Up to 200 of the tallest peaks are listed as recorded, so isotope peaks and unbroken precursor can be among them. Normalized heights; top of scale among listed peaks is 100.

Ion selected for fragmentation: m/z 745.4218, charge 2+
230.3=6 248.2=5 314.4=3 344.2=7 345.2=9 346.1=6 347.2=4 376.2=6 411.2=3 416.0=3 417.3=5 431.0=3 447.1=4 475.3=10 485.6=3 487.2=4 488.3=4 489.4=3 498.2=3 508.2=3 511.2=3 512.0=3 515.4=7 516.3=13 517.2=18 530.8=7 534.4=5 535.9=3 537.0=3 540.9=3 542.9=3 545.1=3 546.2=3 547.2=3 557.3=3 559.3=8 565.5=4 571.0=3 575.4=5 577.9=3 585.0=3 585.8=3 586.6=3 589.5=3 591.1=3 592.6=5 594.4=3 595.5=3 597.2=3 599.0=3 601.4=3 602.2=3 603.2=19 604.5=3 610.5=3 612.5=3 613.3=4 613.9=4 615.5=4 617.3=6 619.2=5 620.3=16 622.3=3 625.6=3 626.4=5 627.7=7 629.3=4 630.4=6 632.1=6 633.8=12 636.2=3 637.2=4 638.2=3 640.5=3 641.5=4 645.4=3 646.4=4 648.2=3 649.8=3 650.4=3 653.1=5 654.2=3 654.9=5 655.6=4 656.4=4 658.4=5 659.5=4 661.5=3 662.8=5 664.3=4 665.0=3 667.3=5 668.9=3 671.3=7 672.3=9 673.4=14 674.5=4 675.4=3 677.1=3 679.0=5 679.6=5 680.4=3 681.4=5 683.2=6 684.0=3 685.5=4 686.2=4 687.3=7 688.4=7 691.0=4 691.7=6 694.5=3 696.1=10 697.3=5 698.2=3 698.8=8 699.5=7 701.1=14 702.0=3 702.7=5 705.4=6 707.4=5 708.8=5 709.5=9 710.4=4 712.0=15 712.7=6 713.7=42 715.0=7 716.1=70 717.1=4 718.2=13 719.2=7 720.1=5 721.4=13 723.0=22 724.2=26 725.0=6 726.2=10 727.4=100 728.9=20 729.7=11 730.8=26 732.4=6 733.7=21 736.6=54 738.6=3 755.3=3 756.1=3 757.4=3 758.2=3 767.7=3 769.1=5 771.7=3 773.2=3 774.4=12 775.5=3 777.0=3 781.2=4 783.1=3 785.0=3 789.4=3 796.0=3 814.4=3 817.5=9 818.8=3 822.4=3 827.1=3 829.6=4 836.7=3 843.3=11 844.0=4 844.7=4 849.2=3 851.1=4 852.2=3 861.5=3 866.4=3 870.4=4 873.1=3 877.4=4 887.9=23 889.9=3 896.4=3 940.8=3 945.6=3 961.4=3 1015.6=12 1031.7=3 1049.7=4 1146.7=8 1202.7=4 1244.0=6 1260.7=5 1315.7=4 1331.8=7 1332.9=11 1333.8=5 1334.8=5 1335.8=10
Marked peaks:
mz,ion
673.4,y(6)
774.4,y(7) +T
1015.6,y(9) +QL
344.2,b(1) +[+229.1629]-N
475.3,b(2) +M
603.2,b(3) +Q
716.1,b(4) +L
817.5,b(5) +T
945.6,b(7) +AG
1202.7,b(9) +SK[+42.0106]
1315.7,b(10) +L
736.6,precursor-H2O(2+)
674.5,y(6) iso1
717.1,b(4) iso1
775.5,y(7) iso1
Plausible peptides:
* [+229.1629]-NMQLTAGSK[+42.0106]LR (98%)
Formula: C60[13C]4H113N18[15N]O19S; Calculated mass: 1488.8285 Da; Error: +0.3 ppm; Bonds covered: 8 of 10; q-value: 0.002; Protein match: Pre-mRNA-splicing factor SPF27 (BCAS2, O75934); Residues: 169-179; Organism: Homo sapiens; Measured neutral mass: 1488.829 Da; Order taken from the database: A6-G7, S8-K9

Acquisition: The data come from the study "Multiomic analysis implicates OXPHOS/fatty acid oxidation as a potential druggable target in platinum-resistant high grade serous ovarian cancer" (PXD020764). Sample species: Homo sapiens. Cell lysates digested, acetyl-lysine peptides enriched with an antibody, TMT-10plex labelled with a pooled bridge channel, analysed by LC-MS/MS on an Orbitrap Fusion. Recorded for this sample: material: cells; health: high grade serous ovarian cancer; extract: acetyl-lysine peptide enrichment (acetylome); multiplexed conditions: cell line pairs (platinum-sensitive and resistant), carboplatin 8 h, 24 h or vehicle, plus bridge channel. Proteolysis was carried out with trypsin. The peptide ions were fragmented by CID; the mass spectrometer was Orbitrap Fusion. Fragment m/z values are accurate only to about 0.5.